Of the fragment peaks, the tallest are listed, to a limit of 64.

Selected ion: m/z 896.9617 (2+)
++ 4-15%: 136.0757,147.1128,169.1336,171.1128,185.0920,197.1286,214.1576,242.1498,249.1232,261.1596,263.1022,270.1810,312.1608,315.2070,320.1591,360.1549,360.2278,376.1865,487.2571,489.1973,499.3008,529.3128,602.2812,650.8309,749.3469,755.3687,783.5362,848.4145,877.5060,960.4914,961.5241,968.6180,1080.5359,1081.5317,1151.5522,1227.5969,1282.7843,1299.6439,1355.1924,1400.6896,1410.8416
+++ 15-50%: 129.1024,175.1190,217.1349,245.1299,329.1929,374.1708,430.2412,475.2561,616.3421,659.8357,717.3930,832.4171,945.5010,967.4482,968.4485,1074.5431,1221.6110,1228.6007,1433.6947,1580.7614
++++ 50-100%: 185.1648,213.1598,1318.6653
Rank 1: VLFDPFELDTSVTPGR (secure, 99%)
Modifications: none
Elemental formula: C82H125N19O26
Calculated mass: 1791.9043 Da
Intensity explained: 69%
Bond coverage: 13 of 15
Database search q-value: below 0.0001
Protein match: Periodic tryptophan protein 2 homolog (PWP2, Q15269)
Position in protein: 734-749
Measured neutral mass: 1791.909 Da
Fragment matches: y1 = 175.12, y3 = 329.19, y4 = 430.24, y5 = 529.31, y6 = 616.34, y7 = 717.39, y8 = 832.42, y9 = 945.50, y10 = 1074.54, y11 = 1221.61, y12 = 1318.67, y12^2 = 659.84, y13 = 1433.69, y14 = 1580.76, b2 = 213.16, b3 = 360.23, b4 = 475.26, b7 = 848.41, y12-H2O^2 = 650.83, a2 = 185.16, internal PF-CO = 217.13, internal PF = 245.13, internal LF = 261.16, internal FD = 263.10, internal FDP = 360.15, internal PFE = 374.17, internal LFD = 376.19, internal PFEL = 487.26, internal DPFE = 489.20, internal PFELD = 602.28
Likely interfering peptide: VAVLGASGGIGQPLSLLLK/2 at m/z 897.05, with y1 = 147.11, b2 = 171.11, b3 = 270.18, y7 = 783.54, y9 = 968.62, y15 = 1410.84

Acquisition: The study covers Homo sapiens and Mus musculus. Enzymatic digestion was performed using trypsin. Analysis was carried out on Q Exactive.